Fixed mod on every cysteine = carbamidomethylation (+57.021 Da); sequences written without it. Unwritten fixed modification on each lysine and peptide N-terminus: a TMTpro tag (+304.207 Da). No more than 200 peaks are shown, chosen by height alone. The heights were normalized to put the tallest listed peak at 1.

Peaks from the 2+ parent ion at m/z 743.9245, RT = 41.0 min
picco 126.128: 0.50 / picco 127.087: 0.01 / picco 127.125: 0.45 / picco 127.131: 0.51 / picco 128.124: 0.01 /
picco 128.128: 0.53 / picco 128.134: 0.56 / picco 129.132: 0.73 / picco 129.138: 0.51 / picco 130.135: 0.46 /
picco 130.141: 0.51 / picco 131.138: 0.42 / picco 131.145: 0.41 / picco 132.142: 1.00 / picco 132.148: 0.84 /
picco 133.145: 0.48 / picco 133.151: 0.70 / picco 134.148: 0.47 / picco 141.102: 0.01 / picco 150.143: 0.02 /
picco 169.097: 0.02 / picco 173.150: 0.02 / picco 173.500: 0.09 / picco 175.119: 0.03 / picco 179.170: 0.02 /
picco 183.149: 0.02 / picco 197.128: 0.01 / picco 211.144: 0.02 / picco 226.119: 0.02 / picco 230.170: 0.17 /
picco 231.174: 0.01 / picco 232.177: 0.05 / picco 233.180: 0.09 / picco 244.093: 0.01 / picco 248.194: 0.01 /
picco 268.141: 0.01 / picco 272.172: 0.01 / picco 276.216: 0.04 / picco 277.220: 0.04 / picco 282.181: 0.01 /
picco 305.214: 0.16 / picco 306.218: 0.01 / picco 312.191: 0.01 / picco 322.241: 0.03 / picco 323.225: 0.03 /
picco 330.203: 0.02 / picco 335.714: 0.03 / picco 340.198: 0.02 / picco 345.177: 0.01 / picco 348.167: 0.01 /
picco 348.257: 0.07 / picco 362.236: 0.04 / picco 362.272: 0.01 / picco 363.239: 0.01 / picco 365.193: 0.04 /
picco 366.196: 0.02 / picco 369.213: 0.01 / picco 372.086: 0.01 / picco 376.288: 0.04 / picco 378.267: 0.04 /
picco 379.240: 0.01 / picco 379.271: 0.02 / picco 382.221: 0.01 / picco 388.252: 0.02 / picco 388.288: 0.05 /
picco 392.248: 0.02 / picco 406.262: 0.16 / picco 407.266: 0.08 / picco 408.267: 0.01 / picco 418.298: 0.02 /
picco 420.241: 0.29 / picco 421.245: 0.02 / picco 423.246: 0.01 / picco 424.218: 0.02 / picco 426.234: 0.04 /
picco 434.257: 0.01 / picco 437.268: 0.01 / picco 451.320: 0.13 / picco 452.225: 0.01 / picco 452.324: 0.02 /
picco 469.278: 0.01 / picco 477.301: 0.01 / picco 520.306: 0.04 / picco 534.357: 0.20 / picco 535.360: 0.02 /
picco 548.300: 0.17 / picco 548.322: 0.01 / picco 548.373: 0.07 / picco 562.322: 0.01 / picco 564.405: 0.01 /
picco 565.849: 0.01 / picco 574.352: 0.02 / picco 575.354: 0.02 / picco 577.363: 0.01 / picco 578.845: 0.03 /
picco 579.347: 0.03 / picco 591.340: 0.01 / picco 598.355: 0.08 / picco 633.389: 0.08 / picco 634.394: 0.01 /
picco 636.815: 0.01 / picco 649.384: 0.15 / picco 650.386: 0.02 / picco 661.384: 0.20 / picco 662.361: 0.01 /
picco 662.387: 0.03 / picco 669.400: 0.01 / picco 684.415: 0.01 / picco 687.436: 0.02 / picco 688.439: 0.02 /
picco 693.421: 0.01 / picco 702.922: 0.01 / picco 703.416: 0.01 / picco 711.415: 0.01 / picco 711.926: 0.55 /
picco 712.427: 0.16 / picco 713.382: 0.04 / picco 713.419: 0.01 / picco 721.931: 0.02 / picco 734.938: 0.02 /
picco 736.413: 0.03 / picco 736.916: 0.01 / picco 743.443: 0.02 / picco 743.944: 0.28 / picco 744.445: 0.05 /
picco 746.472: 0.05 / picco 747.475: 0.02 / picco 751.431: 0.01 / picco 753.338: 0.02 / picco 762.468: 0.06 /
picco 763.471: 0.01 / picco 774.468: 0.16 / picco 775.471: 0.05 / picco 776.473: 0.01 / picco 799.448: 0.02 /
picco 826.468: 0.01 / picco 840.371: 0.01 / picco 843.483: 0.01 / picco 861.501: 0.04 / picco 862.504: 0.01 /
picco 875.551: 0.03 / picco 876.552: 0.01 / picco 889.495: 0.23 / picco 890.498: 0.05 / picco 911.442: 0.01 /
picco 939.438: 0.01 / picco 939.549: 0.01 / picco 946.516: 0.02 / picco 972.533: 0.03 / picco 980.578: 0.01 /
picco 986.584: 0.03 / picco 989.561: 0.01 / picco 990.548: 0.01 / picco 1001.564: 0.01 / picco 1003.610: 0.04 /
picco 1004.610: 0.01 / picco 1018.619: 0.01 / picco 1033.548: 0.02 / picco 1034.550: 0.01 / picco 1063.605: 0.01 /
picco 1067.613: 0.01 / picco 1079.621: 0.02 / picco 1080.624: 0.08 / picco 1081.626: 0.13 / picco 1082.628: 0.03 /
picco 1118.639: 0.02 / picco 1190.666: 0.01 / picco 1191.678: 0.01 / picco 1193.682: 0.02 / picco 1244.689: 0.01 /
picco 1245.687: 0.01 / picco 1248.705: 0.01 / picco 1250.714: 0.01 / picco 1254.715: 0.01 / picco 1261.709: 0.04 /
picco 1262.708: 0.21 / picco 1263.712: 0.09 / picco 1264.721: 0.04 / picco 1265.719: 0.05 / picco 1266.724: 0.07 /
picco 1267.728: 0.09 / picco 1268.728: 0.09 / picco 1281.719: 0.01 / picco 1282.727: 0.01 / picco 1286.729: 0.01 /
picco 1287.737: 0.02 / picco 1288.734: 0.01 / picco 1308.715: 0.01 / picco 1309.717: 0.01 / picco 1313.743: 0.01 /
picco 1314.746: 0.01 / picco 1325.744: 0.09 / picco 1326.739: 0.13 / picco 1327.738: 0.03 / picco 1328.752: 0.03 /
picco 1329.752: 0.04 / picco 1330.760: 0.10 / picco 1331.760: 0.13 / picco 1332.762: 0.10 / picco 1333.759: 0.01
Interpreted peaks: 132.142 = reporter ion | 132.148 = reporter ion | 129.132 = reporter ion | 133.151 = reporter ion | 128.134 = reporter ion | 711.926 = p-CH4SO^2 | 128.128 = reporter ion | 129.138 = reporter ion | 127.131 = reporter ion | 130.141 = reporter ion | 126.128 = reporter ion | 133.145 = reporter ion | 134.148 = reporter ion | 130.135 = reporter ion | 127.125 = reporter ion | 131.138 = reporter ion | 131.145 = reporter ion | 420.241 = b1 | 889.495 = b5 | 661.384 = b3 | 534.357 = y2-CH4SO | 548.300 = b2 | 774.468 = b4 | 712.427 = p-CH4SO^2 iso1 | 305.214 = cleaved tag | 649.384 = y3-CH4SO | 451.320 = y1 | 633.389 = a3 | 598.355 = y2 | 762.468 = y4-CH4SO | 775.471 = b4 iso1 | 890.498 = b5 iso1 | 746.472 = a4 | 713.382 = y3 | 861.501 = a5 | 1003.610 = y6-CH4SO | 520.306 = a2 | 662.387 = b3 iso1 | 875.551 = y5-CH4SO | 972.533 = b6-CH4SO | 650.386 = y3-CH4SO iso1 | 421.245 = b1 iso1 | 452.324 = y1 iso1 | 535.360 = y2-CH4SO iso1 | 747.475 = a4 iso1 | 392.248 = a1 | 634.394 = a3 iso1 | 763.471 = y4-CH4SO iso1 | 1004.610 = y6-CH4SO iso1 | 939.549 = y5 | 826.468 = y4 | 1067.613 = y6 | 306.218 = cleaved tag iso1 | 876.552 = y5-CH4SO iso1 | 862.504 = a5 iso1 | 776.473 = b4 iso2 | 128.124 = reporter ion
Suggested sequence: DQLIDM(ox)K
P(correct): 99%
Alternative assignments: none close
Modified residues: oxidation on M6 | Share of listed intensity explained: 73% | Bond coverage: 6 of 6 | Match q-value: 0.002 | Protein match: Fibrinogen alpha chain (Fga, P06399) | Neutral mass: 1485.834 Da | Order taken from the database: none

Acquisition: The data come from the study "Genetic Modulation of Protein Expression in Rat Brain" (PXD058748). Species: Rattus norvegicus. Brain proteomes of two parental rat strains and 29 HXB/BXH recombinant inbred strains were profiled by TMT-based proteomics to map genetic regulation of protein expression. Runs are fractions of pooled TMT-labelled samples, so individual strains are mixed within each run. Sample conditions: material: whole brain. The protease used was trypsin. Run on Orbitrap Fusion, fragmented with HCD.